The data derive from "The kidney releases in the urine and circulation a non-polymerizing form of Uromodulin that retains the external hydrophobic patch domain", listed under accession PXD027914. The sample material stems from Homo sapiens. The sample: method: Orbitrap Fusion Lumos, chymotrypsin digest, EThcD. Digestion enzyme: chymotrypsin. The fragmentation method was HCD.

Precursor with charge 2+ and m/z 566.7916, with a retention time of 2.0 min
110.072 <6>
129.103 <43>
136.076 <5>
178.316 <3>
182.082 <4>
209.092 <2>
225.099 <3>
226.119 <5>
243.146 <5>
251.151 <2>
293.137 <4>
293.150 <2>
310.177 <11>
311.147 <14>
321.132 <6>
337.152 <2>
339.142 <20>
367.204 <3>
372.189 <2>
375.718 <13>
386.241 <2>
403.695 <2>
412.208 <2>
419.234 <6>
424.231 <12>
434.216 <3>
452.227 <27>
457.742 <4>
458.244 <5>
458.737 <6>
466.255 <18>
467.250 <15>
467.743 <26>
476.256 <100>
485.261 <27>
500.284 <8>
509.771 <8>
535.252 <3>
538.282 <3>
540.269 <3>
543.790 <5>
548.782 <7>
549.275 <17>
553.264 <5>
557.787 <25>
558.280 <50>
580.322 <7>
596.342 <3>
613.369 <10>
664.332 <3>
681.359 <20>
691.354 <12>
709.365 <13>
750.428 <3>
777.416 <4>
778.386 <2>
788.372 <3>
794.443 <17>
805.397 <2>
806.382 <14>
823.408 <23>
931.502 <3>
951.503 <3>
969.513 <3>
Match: GGSHLKENKY
Match confidence: almost certain
Modifications: none
Molecular formula: C49H77N15O16
Precursor mass error: +1.2 ppm
Explained intensity: 74%
Cleavages seen: 9 of 9
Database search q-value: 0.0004
Protein: Collagen alpha-1(VI) chain (COL6A1, P12109)
Position in protein: 143-152
Organism: Homo sapiens
Observed mass: 1131.569 Da
Specificity: one end was not made by the enzyme
Stretches of unproven order: none
Interpreted peaks:
110.072 <6> imm H
129.103 <43> unassigned
136.076 <5> imm Y
178.316 <3> unassigned
182.082 <4> y_1
209.092 <2> unassigned
225.099 <3> int. SH
226.119 <5> unassigned
243.146 <5> int. NK
251.151 <2> int. HL
293.137 <4> unassigned
293.150 <2> y_2-NH3
310.177 <11> y_2
311.147 <14> a_4
321.132 <6> b_4-H2O
337.152 <2> unassigned
339.142 <20> b_4
367.204 <3> unassigned
372.189 <2> int. KEN
375.718 <13> unassigned
386.241 <2> unassigned
403.695 <2> b_8-NH3 2+
412.208 <2> b_8 2+
419.234 <6> unassigned
424.231 <12> a_5
434.216 <3> b_5-H2O
452.227 <27> b_5
457.742 <4> y_7-NH3 2+
458.244 <5> unassigned
458.737 <6> unassigned
466.255 <18> y_7 2+
467.250 <15> b_9-H2O 2+
467.743 <26> b_9-NH3 2+
476.256 <100> b_9 2+
485.261 <27> unassigned
500.284 <8> int. KENK
509.771 <8> y_8 2+
535.252 <3> y_4-H2O
538.282 <3> y_9 2+
540.269 <3> unassigned
543.790 <5> unassigned
548.782 <7> unassigned
549.275 <17> unassigned
553.264 <5> y_4
557.787 <25> parent-H2O 2+
558.280 <50> parent-NH3 2+
580.322 <7> b_6
596.342 <3> unassigned
613.369 <10> unassigned
664.332 <3> y_5-NH3
681.359 <20> y_5
691.354 <12> b_7-H2O
709.365 <13> b_7
750.428 <3> unassigned
777.416 <4> y_6-NH3
778.386 <2> unassigned
788.372 <3> unassigned
794.443 <17> y_6
805.397 <2> b_8-H2O
806.382 <14> b_8-NH3
823.408 <23> b_8
931.502 <3> y_7
951.503 <3> b_9
969.513 <3> unassigned